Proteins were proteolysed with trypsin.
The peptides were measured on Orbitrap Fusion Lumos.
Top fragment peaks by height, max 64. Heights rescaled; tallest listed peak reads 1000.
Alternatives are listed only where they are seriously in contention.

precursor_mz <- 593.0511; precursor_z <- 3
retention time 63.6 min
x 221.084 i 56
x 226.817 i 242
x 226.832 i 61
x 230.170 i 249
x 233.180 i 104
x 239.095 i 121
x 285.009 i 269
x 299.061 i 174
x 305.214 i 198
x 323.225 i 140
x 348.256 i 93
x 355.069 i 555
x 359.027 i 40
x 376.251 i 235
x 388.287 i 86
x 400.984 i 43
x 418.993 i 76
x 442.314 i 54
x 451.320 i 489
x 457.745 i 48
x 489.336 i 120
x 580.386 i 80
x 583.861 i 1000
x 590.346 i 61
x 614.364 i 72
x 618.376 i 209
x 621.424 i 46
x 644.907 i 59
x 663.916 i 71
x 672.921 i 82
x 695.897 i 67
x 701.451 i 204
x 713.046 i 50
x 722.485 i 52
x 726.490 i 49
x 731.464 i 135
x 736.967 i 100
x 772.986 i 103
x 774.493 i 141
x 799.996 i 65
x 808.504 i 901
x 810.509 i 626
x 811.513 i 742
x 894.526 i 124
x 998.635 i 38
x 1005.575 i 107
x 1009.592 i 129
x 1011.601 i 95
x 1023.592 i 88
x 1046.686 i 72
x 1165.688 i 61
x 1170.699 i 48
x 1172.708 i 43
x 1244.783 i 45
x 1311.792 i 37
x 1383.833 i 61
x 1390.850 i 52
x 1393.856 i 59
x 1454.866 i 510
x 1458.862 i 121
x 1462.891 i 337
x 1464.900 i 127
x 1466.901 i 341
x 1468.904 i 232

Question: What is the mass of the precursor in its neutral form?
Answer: In daltons, 1776.131, from (m/z − 1.00728) × 3.

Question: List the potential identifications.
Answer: (tmtpro)-ALELYK(tmtpro)K(tmtpro)
Est. probability: 99%

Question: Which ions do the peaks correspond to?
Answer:
| m/z | ion |
|---|---|
| 451.320 | y1 |
| 376.251 | b1 |
| 618.376 | b3 |
| 701.451 | y6++ |
| 305.214 | cleaved tag |
| 731.464 | b4 |
| 894.526 | b5 |
| 489.336 | b2 |
| 348.256 | a1 |
| 580.386 | y4++ |
| 1046.686 | y3 |
| 663.916 | b6++ |
| 644.907 | y5++ |
| 442.314 | y2++ |

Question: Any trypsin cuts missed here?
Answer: 1; cleavage was missed after K6.

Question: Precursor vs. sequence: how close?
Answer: A theoretical m/z of 593.0516 puts the error at -0.9 ppm.

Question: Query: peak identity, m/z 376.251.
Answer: The peak at m/z 376.251 is assigned to b1, which represents the first residue (A), charge 1+.